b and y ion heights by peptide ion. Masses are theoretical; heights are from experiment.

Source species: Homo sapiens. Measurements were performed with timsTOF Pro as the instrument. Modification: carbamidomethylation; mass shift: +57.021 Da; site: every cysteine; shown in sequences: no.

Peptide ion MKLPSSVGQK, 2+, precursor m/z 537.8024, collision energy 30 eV
260.14	203	b2
332.19	98	y3
373.23	282	b3
431.26	197	y4
518.29	295	y5
605.33	213	y6
702.38	999	y7
743.41	154	b7
800.43	206	b8
815.46	495	y8

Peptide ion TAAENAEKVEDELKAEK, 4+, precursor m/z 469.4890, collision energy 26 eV
276.16	530	y2
347.19	280	y3
475.29	682	y4
481.25	207	y8++
487.21	591	b5
588.37	999	y5
594.83	579	y10++
659.35	634	y11++
700.83	372	b13++
717.41	463	y6
800.40	372	b15++
815.39	518	b8
816.41	530	y14++
832.44	189	y7
914.46	219	b9
961.48	317	y8
1060.55	469	y9

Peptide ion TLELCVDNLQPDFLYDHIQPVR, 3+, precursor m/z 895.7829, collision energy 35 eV
344.18	999	b3
371.24	225	y3
432.74	246	y7++
457.27	197	b4
499.30	295	y4
514.27	498	y8++
617.30	510	b5
644.35	282	y10++
701.86	210	y11++
716.36	228	b6
749.44	67	y6
750.39	471	y12++
814.41	191	y13++
831.39	216	b7
864.47	155	y7
870.96	261	y14++
927.98	504	y15++
945.43	282	b8
985.49	289	y16++
1027.53	167	y8
1035.03	216	y17++
1058.52	73	b9
1115.04	295	y18++
1171.58	231	y19++
1186.58	279	b10
1236.10	240	y20++
1499.76	61	y12

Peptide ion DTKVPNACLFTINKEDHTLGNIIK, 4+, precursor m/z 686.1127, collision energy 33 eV
260.20	464	y2
345.18	497	b3
373.28	574	y3
443.71	359	b8++
444.25	607	b4
487.32	441	y4
500.25	276	b9++
541.30	546	b5
544.35	359	y5
655.34	199	b6
657.43	353	y6
691.38	486	y12++
726.38	166	b7
747.92	591	y13++
758.48	999	y7
798.44	276	y14++
871.98	883	y15++
886.41	475	b8
895.54	359	y8
923.95	480	b16++
928.52	579	y16++
999.49	221	b9
1008.53	364	y17++
1010.56	248	y9
1044.05	397	y18++
1139.61	326	y10
1149.60	149	y20++
1267.70	342	y11

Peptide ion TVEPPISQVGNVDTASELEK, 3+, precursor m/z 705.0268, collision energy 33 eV
276.16	320	y2
330.17	528	b3
389.20	729	y7++
427.22	415	b4
496.25	672	y9++
518.28	553	y4
524.27	465	b5
605.31	402	y5
637.36	327	b6
676.35	659	y6
724.39	251	b7
777.40	295	y7
843.93	515	y16++
852.45	584	b8
892.43	999	y8
892.46	968	y17++
951.51	176	b9
956.98	427	y18++
991.49	232	y9
1008.54	390	b10
1105.54	69	y10
1122.58	276	b11
1162.56	207	y11
1261.63	176	y12

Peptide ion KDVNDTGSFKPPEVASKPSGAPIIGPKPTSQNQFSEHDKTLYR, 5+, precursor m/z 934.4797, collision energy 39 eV
451.27	252	y3
466.75	795	y7++
572.27	582	b5
574.79	87	y9++
673.32	281	b6
680.41	834	y5
712.35	475	y11++
793.40	999	b15++
900.96	776	b17++
932.49	87	y7
949.49	941	b18++
964.44	524	b9
975.97	87	y16++
1061.54	582	y8
1092.53	466	b10
1148.57	262	y9
1173.60	640	y20++
1189.58	87	b11
1542.30	485	y28++
1577.82	776	y29++

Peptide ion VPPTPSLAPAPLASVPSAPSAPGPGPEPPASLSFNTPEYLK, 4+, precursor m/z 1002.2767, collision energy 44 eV
395.23	400	b4
649.36	392	y5
692.40	685	b7
763.43	435	b8
782.41	400	y14++
931.52	999	b10
972.49	507	y18++
1049.53	878	y20++
1098.55	78	y9

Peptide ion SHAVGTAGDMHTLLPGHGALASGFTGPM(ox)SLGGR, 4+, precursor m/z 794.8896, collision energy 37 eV
225.10	563	b2
289.16	404	y3
296.14	476	b3
395.20	507	b4
395.70	999	y8++
402.25	579	y4
489.28	523	y5
681.33	658	b8
733.37	214	y7
773.38	389	b16++
790.39	484	y8
796.36	95	b9
891.44	174	y9
893.44	500	y19++
1006.52	491	y21++
1038.50	143	y10
1057.05	365	y22++
1095.53	238	y11
1182.56	824	y12
1253.59	460	y13
1437.72	190	y15